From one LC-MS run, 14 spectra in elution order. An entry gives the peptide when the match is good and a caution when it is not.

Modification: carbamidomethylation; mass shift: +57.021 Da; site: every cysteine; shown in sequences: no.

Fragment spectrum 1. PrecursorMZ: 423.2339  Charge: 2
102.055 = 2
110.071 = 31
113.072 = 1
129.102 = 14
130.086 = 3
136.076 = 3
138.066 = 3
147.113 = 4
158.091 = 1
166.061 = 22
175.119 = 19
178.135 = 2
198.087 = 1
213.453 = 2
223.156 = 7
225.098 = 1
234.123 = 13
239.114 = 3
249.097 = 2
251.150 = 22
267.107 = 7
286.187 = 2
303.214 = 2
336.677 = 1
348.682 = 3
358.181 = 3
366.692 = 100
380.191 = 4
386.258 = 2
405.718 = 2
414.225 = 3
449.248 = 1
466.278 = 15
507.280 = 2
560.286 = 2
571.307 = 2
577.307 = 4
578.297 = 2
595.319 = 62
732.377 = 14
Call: LHSVSFR
Estimated probability: 55%
Runners-up: other (prob. 45%)
Precursor neutral mass: 844.453 Da
Fragment assignments: 175.119 = y1, 595.319 = y5, 732.377 = y6, 366.692 = y6++, 251.150 = b2, 158.091 = y1-NH3, 577.307 = y5-H2O, 578.297 = y5-NH3, 358.181 = y6-NH3++, 223.156 = a2, 414.225 = precursor-H2O++, 225.098 = int(HS), 110.071 = immonium H

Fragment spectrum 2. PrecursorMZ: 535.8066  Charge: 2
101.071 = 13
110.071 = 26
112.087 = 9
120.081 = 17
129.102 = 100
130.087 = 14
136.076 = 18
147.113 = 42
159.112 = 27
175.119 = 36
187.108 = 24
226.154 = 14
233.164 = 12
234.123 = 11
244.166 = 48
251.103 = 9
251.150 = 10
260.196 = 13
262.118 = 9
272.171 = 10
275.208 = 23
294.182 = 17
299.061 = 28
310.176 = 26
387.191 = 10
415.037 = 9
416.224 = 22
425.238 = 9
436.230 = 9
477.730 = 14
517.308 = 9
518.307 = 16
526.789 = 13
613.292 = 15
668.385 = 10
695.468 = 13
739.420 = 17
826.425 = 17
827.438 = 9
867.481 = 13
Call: no reliable match
Precursor neutral mass: 1069.599 Da

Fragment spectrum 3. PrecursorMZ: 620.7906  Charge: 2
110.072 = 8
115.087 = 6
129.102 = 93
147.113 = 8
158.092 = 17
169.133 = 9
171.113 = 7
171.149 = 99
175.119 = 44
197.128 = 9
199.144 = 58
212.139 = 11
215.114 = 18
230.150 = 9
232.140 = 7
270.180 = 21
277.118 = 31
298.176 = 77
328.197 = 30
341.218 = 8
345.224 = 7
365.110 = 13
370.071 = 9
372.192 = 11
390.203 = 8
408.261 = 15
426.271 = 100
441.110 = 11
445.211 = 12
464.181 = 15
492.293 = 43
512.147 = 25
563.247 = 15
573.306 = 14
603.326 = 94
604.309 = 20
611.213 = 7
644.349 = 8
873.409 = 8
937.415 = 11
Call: not identified
Precursor neutral mass: 1239.567 Da

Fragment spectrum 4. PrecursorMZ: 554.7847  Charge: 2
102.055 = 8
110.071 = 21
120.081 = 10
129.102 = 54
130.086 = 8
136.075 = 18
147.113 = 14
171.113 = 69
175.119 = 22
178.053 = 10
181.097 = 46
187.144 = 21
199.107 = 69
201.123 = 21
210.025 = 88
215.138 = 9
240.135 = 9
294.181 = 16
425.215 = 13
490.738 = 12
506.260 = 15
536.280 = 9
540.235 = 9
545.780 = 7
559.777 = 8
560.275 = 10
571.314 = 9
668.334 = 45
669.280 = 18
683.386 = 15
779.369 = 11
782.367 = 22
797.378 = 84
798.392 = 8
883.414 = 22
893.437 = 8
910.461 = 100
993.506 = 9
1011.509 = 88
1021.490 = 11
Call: no reliable match
Precursor neutral mass: 1107.555 Da

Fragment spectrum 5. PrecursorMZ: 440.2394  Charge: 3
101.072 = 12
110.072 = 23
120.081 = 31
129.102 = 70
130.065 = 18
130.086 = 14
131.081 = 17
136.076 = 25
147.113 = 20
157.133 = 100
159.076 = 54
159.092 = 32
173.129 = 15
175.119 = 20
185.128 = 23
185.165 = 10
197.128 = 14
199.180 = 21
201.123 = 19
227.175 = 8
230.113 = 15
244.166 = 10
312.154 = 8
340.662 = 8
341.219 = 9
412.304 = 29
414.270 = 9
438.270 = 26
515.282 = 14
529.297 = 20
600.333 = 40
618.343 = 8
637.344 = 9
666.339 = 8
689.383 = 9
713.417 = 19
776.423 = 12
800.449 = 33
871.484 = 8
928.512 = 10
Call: no confident match
Precursor neutral mass: 1317.696 Da

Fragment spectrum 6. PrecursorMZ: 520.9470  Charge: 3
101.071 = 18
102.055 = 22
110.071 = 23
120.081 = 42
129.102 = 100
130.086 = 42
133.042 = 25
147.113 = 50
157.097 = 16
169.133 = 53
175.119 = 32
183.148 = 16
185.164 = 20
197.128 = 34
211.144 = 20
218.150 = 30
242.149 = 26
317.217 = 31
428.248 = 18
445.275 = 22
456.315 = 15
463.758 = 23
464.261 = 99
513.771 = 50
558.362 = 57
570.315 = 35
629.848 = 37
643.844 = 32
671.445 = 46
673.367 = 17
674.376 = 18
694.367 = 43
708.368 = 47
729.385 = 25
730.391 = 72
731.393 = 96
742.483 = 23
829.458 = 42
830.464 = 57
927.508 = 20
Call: LKCECQALLQVAK
Estimated probability: 99%
Calculated monoisotopic mass: 1559.8164 Da | Precursor neutral mass: 1559.819 Da
Fragment assignments: 147.113 = y1, 218.150 = y2, 317.217 = y3, 445.275 = y4, 558.362 = y5, 671.445 = y6, 742.483 = y7, 129.102 = y1-H2O, 130.086 = y1-NH3, 428.248 = y4-NH3, 101.071 = immonium Q, 102.055 = immonium E, 133.042 = immonium C(cam)

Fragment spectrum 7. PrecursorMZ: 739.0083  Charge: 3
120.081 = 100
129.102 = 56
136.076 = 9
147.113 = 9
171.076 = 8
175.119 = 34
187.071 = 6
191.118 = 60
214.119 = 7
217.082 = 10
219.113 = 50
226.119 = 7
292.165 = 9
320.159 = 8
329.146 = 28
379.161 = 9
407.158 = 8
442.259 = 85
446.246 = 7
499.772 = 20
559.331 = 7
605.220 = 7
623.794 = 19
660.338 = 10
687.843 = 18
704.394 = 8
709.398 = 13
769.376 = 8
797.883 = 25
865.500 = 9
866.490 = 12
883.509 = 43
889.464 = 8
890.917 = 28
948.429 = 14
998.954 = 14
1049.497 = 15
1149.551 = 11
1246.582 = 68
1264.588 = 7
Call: not identified
Precursor neutral mass: 2214.003 Da

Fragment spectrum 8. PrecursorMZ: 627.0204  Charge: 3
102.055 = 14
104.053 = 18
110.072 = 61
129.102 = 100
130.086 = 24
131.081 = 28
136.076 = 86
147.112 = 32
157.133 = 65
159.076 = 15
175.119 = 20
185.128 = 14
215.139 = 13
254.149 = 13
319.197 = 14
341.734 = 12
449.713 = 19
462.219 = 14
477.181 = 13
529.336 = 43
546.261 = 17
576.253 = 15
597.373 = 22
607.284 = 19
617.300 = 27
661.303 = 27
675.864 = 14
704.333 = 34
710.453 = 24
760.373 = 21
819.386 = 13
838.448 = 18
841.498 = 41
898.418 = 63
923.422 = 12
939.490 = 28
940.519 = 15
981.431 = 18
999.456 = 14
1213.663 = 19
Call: none found
Precursor neutral mass: 1878.039 Da

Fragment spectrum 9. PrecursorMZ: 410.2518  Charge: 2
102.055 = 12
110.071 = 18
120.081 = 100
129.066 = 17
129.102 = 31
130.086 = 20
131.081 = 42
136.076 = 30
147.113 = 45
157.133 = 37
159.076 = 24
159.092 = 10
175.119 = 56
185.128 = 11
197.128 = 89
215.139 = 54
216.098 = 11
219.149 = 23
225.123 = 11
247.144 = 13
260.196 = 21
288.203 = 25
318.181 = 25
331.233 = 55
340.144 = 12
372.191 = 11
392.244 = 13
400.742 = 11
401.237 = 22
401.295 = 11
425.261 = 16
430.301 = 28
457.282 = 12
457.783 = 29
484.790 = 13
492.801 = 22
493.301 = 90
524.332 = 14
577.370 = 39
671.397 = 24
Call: EIFVAIK
Estimated probability: 95%
Calculated monoisotopic mass: 818.4902 Da | Precursor neutral mass: 818.489 Da
Fragment assignments: 147.113 = y1, 260.196 = y2, 331.233 = y3, 430.301 = y4, 577.370 = y5, 129.102 = y1-H2O, 130.086 = y1-NH3, 225.123 = b2-H2O, 372.191 = b3-H2O, 102.055 = a1, 215.139 = a2, 318.181 = int(FVA), 120.081 = immonium F

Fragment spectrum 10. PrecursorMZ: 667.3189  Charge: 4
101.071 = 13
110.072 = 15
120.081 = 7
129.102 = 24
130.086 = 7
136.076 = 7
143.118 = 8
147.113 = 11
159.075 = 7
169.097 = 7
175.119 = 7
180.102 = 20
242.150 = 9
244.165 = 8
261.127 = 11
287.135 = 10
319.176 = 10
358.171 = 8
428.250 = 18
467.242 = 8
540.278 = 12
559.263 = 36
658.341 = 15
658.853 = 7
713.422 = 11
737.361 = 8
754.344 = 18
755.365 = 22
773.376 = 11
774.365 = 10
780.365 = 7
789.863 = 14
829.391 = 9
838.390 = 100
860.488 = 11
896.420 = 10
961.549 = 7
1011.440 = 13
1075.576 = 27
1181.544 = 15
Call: unidentified
Precursor neutral mass: 2665.246 Da

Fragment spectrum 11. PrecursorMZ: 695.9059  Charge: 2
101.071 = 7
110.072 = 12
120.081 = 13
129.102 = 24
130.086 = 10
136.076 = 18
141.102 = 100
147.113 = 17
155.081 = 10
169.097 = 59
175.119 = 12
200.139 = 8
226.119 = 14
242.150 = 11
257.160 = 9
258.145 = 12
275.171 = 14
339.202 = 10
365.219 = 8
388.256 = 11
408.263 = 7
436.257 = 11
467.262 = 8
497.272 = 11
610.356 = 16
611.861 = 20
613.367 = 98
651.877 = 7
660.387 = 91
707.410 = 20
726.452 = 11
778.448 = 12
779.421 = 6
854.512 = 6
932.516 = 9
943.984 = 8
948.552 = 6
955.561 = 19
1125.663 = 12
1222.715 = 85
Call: APGLPVASGPGRRR
Estimated probability: 75%
Runners-up: other (prob. 25%)
Precursor neutral mass: 1389.797 Da
Fragment assignments: 175.119 = y1, 955.561 = y9, 1222.715 = y12, 611.861 = y12++, 660.387 = y13++, 169.097 = b2, 226.119 = b3, 339.202 = b4, 436.257 = b5, 651.877 = y13-NH3++, 141.102 = a2, 408.263 = a5, 155.081 = int(PG), 258.145 = int(VAS), 365.219 = int(PGLP)

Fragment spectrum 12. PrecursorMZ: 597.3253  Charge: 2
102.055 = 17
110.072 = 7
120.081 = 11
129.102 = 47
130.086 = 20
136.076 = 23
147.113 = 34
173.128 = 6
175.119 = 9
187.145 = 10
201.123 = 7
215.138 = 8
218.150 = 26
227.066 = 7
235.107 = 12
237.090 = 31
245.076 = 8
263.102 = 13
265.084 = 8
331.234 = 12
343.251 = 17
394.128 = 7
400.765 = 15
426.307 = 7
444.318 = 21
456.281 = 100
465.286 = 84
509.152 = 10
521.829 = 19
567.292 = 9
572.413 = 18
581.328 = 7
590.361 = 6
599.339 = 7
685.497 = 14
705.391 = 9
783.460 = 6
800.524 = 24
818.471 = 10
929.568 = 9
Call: none found
Precursor neutral mass: 1192.636 Da

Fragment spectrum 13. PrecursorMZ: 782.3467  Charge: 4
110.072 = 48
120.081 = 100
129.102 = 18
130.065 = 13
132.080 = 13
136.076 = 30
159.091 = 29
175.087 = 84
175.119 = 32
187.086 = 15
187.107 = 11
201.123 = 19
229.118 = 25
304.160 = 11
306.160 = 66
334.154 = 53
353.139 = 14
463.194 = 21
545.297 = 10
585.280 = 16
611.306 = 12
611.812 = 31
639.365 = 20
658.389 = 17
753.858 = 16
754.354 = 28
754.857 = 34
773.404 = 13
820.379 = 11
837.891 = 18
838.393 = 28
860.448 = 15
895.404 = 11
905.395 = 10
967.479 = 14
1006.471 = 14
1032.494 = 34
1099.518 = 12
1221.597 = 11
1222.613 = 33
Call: unknown
Precursor neutral mass: 3125.358 Da

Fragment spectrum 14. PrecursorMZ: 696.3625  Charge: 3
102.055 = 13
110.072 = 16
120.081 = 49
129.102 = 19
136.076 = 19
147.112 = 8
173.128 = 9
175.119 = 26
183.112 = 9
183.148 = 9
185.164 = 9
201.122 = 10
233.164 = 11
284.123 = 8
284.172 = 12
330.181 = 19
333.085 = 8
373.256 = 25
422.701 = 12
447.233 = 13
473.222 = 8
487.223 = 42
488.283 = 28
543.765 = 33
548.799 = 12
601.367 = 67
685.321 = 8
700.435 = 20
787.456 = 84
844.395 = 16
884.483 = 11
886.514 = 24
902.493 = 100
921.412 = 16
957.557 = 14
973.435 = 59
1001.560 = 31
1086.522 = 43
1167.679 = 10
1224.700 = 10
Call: no reliable match
Precursor neutral mass: 2086.066 Da

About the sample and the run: The analysed material came from Mus musculus. Experimental condition: genotype: wild type; material: forebrain; extract: integral membrane fraction (carbonate-extracted); time: adult. Cleavage enzyme: trypsin.